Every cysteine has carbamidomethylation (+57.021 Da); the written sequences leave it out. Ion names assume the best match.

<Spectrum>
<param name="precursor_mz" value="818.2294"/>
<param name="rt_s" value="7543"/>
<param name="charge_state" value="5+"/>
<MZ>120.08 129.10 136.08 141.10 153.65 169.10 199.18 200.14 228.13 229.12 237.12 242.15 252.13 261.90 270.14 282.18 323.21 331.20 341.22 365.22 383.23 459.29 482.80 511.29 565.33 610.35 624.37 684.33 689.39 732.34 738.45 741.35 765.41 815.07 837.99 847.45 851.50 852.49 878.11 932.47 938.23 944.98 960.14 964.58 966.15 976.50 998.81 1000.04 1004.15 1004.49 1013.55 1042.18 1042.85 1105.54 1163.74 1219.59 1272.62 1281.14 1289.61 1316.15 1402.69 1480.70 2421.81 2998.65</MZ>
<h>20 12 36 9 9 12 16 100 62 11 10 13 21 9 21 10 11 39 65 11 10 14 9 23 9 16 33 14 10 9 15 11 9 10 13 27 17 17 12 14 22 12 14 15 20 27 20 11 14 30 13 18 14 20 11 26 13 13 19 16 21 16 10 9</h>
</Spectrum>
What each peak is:
m/z 331.20: y_3
m/z 459.29: y_4
m/z 689.39: y_6
m/z 847.45: y_8
m/z 976.50: y_9
m/z 1105.54: y_10
m/z 1219.59: y_11
m/z 1480.70: y_13
m/z 1316.15: y_23++
m/z 1004.15: y_26+++
m/z 228.13: b_2
m/z 341.22: b_3
m/z 610.35: b_6
m/z 851.50: b_8
m/z 964.58: b_9
m/z 129.10: y_1-H2O
m/z 732.34: y_13-NH3++
m/z 323.21: b_3-H2O
m/z 200.14: a_2
m/z 141.10: internal PA-CO
m/z 169.10: internal PA
m/z 229.12: internal ID
m/z 242.15: internal LQ
m/z 252.13: internal PAT-H2O
m/z 270.14: internal PAT
m/z 282.18: internal LPA
m/z 383.23: internal LPAT
m/z 511.29: internal PATLQ
m/z 624.37: internal PATLQL
m/z 120.08: imm(F)
m/z 136.08: imm(Y)
m/z 852.49: b_8 isotope
m/z 1004.49: y_26+++ isotope
Match: NLLPATLQLIDTYASFTRAYLLQNFNEEGTTEKPSK
Probability: 0.90
Mods: none
Molecular formula: C184H288N46O59
Precursor mass error: +3.8 ppm
Explained intensity: 66%
Cleavages seen: 15 of 35
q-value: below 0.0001
Neutral mass: 4086.111 Da
Residues whose order the peaks leave open: N1-L2, P4-T6, L7-Q8, D11-Y13, A14-Q23, N24-F25, G29-T30, T31-E32, P34-K36

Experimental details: Proteins were cut into peptides with trypsin. Precursors were fragmented using HCD; instrument: Orbitrap Exploris 480.